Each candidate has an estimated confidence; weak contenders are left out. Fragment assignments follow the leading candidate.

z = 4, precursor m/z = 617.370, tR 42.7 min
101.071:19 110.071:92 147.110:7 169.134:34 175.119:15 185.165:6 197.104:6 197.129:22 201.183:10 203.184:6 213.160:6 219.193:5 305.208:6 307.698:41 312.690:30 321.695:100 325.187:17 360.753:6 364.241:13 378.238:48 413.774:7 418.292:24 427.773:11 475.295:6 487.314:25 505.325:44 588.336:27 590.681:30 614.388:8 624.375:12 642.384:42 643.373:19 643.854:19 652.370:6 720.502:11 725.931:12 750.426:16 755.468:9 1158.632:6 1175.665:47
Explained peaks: [(321.695, "b3(2+)"), (110.071, "Imm-H"), (378.238, "b4(2+)"), (1175.665, "y7"), (505.325, "b2"), (642.384, "b3"), (169.134, "int. PV-CO"), (312.690, "b3-H2O(2+)"), (588.336, "y7(2+)"), (487.314, "b2-H2O"), (418.292, "b1"), (197.129, "int. PV"), (101.071, "Imm-Q"), (643.854, "y8-NH3(2+)"), (325.187, "int. PVQ"), (750.426, "y10(2+)"), (175.119, "y1"), (624.375, "b3-H2O"), (720.502, "y3"), (427.773, "b5(2+)"), (755.468, "b4"), (614.388, "a3"), (185.165, "int. LV-CO"), (213.160, "int. LV"), (360.753, "y3(2+)"), (652.370, "y8(2+)"), (475.295, "y5(2+)"), (1158.632, "y7-NH3")]
Best candidate: [iTRAQ8plex]-ISHLVLPVQPENDLK[iTRAQ8plex]R, 99%
Calculated monoisotopic mass: 2465.4580 Da; Matched intensity: 81%; Bonds covered: 11 of 15; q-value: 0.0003

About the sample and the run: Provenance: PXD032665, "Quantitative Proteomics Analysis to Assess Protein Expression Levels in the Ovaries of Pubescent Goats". The sample material stems from Capra hircus. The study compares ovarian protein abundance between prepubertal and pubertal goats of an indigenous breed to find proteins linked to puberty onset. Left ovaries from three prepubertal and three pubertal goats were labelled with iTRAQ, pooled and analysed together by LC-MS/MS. Sample details: strain: Anhui white goat; material: ovary; itraq mix: prepubertal and pubertal ovaries. Protein digestion was performed with trypsin. The spectra were recorded on Q Exactive HF.